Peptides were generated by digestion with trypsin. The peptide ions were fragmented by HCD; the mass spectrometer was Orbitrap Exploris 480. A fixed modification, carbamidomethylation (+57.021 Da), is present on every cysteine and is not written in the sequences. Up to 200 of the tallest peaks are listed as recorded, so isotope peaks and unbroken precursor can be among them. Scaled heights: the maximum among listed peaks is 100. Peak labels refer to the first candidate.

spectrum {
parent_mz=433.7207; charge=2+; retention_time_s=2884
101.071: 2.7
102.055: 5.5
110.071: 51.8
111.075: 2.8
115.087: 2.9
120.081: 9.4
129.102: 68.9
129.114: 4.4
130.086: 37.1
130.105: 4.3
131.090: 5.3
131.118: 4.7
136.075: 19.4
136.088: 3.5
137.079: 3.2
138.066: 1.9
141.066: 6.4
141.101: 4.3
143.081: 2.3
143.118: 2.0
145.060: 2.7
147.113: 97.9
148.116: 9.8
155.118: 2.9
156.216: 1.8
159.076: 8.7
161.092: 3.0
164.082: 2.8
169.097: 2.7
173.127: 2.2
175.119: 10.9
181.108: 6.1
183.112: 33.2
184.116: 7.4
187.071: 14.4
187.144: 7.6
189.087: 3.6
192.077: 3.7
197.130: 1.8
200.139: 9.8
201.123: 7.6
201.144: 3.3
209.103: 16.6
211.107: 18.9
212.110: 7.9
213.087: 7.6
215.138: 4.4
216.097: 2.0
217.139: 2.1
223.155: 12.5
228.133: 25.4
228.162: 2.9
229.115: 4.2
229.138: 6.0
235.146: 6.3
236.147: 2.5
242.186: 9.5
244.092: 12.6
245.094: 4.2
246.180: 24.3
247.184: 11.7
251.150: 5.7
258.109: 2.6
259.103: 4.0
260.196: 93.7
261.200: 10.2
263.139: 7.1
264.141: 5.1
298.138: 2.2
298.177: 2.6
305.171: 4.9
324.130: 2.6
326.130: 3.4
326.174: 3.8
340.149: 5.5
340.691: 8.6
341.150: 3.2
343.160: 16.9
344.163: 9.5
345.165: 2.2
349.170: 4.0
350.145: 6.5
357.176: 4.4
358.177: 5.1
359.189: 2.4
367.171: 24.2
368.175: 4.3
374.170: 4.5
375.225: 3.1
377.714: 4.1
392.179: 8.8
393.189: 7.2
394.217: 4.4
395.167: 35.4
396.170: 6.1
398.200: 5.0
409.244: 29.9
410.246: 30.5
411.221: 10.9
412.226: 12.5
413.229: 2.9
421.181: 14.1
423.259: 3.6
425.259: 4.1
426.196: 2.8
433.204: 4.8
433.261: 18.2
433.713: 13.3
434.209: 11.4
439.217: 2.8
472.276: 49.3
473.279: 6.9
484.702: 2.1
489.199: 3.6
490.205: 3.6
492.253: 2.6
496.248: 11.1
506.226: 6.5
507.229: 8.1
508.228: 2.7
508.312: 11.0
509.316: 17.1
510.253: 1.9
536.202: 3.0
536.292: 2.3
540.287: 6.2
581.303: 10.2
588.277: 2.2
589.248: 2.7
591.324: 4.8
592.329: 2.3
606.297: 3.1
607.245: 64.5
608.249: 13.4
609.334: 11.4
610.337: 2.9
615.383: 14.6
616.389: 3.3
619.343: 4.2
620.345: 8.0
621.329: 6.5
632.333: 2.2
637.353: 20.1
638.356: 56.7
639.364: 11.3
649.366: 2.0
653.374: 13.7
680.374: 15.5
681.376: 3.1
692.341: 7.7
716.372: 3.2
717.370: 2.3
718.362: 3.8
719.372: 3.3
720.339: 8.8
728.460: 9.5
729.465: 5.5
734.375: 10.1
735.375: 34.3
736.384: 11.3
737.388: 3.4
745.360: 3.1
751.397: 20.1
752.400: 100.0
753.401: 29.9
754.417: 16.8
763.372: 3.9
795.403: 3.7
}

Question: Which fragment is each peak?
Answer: 110.071 [imm. H]; 111.075 [imm. H+i]; 129.102 [y1-H2O]; 130.086 [y1-NH3]; 130.105 [y1-H2O+i]; 131.090 [y1-NH3+i]; 147.113 [y1]; 148.116 [y1+i]; 159.076 [a2]; 187.071 [b2]; 242.186 [y2-H2O]; 258.109 [b3]; 260.196 [y2]; 261.200 [y2+i]; 305.171 [y5(2+)]; 324.130 [internal-DAH]; 340.691 [y6(2+)]; 350.145 [internal-HPD]; 367.171 [a4]; 368.175 [a4+i]; 375.225 [y3]; 395.167 [b4]; 396.170 [b4+i]; 398.200 [y7(2+)]; 421.181 [internal-DAHP]; 472.276 [y4]; 473.279 [y4+i]; 591.324 [y5-H2O]; 592.329 [y5-H2O+i]; 607.245 [b6]; 608.249 [b6+i]; 609.334 [y5]; 610.337 [y5+i]; 680.374 [y6]; 681.376 [y6+i]; 720.339 [b7]; 795.403 [y7]

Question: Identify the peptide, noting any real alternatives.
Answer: ADAHPDIK (prob. 99%)

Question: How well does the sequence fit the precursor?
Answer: The error is -2.9 ppm relative to the theoretical m/z of 433.7220.